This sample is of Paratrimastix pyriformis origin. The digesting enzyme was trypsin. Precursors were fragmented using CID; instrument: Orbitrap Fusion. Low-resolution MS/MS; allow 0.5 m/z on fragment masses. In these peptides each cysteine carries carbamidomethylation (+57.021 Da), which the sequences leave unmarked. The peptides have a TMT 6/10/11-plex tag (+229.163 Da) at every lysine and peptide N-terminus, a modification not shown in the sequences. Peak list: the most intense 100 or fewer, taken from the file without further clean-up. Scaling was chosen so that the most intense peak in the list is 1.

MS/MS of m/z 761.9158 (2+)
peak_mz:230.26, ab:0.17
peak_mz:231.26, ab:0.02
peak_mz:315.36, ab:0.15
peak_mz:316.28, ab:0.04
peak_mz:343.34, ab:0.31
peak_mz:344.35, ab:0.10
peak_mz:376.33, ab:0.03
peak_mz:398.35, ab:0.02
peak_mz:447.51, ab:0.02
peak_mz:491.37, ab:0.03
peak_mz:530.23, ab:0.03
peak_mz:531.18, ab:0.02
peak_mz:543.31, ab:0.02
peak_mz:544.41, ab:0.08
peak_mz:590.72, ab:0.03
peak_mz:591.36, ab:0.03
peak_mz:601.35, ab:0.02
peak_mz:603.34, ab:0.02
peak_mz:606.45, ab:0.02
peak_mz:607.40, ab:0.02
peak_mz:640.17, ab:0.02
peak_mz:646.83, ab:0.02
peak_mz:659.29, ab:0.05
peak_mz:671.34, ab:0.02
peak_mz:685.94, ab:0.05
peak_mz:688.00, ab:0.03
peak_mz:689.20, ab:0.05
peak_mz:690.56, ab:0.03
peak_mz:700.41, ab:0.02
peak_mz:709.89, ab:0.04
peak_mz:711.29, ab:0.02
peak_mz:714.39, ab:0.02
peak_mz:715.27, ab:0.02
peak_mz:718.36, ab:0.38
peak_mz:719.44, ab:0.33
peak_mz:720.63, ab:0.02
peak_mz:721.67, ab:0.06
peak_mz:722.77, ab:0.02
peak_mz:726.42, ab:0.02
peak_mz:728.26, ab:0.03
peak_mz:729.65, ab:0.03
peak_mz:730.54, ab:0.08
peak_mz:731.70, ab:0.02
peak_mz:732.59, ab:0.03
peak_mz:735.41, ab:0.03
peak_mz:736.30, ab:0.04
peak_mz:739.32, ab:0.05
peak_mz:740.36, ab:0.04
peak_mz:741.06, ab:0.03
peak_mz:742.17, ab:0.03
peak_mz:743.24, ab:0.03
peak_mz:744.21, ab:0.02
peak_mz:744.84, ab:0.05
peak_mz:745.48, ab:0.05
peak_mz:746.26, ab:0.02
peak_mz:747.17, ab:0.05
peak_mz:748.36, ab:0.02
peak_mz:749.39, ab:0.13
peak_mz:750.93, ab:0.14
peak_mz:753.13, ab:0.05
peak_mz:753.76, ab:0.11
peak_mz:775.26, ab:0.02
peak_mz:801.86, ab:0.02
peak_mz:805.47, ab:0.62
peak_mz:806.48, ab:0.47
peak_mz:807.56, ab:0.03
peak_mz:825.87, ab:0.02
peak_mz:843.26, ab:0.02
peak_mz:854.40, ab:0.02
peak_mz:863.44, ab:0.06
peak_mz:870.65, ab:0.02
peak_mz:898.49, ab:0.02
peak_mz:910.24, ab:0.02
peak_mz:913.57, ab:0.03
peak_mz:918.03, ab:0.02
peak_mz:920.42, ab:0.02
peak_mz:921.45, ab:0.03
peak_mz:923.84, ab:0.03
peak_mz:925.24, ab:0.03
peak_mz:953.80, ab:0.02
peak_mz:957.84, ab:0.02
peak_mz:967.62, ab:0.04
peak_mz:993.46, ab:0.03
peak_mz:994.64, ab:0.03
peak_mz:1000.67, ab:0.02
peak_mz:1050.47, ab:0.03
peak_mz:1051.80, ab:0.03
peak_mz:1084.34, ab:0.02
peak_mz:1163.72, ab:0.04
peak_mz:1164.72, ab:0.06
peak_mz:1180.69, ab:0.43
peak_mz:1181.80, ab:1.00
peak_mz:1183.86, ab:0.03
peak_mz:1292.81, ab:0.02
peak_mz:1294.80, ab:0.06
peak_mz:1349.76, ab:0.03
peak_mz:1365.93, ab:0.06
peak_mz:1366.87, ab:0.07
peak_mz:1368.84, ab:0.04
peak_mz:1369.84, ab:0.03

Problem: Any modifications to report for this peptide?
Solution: Nope.

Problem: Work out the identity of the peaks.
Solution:
315.36	a_1
343.34	b_1
530.23	y_5
601.35	y_6
603.34	b_3
690.56	a_4
718.36	b_4
730.54	y_7-H2O
731.70	y_7-H2O isotope
805.47	y_8
920.42	y_9
993.46	b_7
1050.47	b_8
1163.72	b_9
1180.69	y_11

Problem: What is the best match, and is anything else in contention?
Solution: LPYDGFAGLQGR (very strong)

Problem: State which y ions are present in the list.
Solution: y5, y6, y8, y9 and y11.

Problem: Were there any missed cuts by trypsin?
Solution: No.